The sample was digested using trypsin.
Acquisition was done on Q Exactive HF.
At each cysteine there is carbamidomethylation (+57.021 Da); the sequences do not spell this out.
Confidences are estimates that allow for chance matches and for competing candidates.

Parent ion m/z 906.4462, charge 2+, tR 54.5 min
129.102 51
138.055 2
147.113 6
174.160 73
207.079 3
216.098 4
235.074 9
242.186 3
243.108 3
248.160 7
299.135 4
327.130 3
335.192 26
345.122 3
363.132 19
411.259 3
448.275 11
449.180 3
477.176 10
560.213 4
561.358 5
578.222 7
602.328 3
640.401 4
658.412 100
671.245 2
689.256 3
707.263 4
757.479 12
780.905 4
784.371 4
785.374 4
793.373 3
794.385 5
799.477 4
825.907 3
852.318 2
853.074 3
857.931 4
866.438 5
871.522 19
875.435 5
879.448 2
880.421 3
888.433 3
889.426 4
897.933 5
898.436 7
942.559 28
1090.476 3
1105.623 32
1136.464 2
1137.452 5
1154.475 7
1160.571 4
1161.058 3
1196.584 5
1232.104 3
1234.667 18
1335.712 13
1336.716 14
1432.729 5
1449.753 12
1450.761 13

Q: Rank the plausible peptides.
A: M(ox)SQNTEYANVPLLSTK, near certain

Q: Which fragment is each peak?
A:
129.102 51 y1-18
138.055 2 n/a
147.113 6 y1
174.160 73 n/a
207.079 3 a2
216.098 4 internal SQ
235.074 9 b2
242.186 3 n/a
243.108 3 internal QN
248.160 7 y2
299.135 4 b3-64
327.130 3 n/a
335.192 26 y3
345.122 3 b3-18
363.132 19 b3
411.259 3 internal PLLS
448.275 11 y4
449.180 3 a4
477.176 10 b4
560.213 4 b5-18
561.358 5 y5
578.222 7 b5
602.328 3 n/a
640.401 4 y6-18
658.412 100 y6
671.245 2 n/a
689.256 3 b6-18
707.263 4 b6
757.479 12 y7
780.905 4 n/a
784.371 4 n/a
785.374 4 n/a
793.373 3 n/a
794.385 5 n/a
799.477 4 n/a
825.907 3 n/a
852.318 2 b7-18
853.074 3 n/a
857.931 4 n/a
866.438 5 n/a
871.522 19 y8
875.435 5 n/a
879.448 2 n/a
880.421 3 n/a
888.433 3 n/a
889.426 4 n/a
897.933 5 p-17^2
898.436 7 p-17^2 M+1
942.559 28 y9
1090.476 3 b10-64
1105.623 32 y10
1136.464 2 b10-18
1137.452 5 b10-17
1154.475 7 b10
1160.571 4 n/a
1161.058 3 n/a
1196.584 5 n/a
1232.104 3 n/a
1234.667 18 y11
1335.712 13 y12
1336.716 14 y12 M+1
1432.729 5 y13-17
1449.753 12 y13
1450.761 13 y13 M+1

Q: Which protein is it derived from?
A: serine-type D-Ala-D-Ala carboxypeptidase (OOJ94_08560, A0AAX6LE73, Lactiplantibacillus pentosus), residues 105 to 120; it is shared, with other genes numbering 3.

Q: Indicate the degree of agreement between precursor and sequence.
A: m/z calculated: 906.4458. Resulting error: +0.4 ppm.

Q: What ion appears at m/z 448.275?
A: m/z: 448.275 | Ion: y4 | Description: the last 4 residues (LSTK), charge 1+